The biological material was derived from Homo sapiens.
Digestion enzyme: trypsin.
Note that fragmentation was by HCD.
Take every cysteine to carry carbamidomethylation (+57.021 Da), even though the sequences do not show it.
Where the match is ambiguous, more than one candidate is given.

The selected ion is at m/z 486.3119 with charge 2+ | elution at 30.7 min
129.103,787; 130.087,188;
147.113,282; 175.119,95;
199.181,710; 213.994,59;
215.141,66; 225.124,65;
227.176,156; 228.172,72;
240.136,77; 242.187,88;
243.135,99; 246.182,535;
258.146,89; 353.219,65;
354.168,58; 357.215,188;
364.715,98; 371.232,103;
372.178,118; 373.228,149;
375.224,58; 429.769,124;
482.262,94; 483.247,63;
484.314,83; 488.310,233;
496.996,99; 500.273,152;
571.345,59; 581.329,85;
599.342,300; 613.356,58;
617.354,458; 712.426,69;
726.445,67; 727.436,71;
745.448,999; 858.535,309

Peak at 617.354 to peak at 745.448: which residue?
The observed gap, 128.094, agrees with the residue mass of lysine (K), 128.095.

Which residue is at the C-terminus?
Lysine, K.

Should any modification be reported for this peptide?
No modification to report.

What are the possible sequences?
ILKEIEVK
P(correct): 0.99

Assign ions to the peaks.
{"y6": 745.448, "y1-H2O": 129.103, "a2": 199.181, "y2": 246.182, "y5": 617.354, "y7": 858.535, "y5-H2O": 599.342, "y1": 147.113, "y4": 488.310, "y3-H2O": 357.215, "y1-NH3": 130.087, "b2": 227.176, "KEIE internal": 500.273, "y6++": 373.228, "y7++": 429.769, "EIE internal": 372.178, "LKE internal": 371.232, "EI internal": 243.135, "y6-NH3++": 364.715, "KE internal": 258.146, "LK internal": 242.187, "b4": 484.314, "KE-H2O internal": 240.136, "y2-H2O": 228.172, "y6-H2O": 727.436, "b6": 726.445, "EI-CO internal": 215.141, "LKE-H2O internal": 353.219, "EI-H2O internal": 225.124, "y3": 375.224, "EIE-H2O internal": 354.168}

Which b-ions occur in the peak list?
b2, b4 and b6.

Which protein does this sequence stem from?
THO complex subunit 5 (THOC5, Q13769), residues 215 to 222.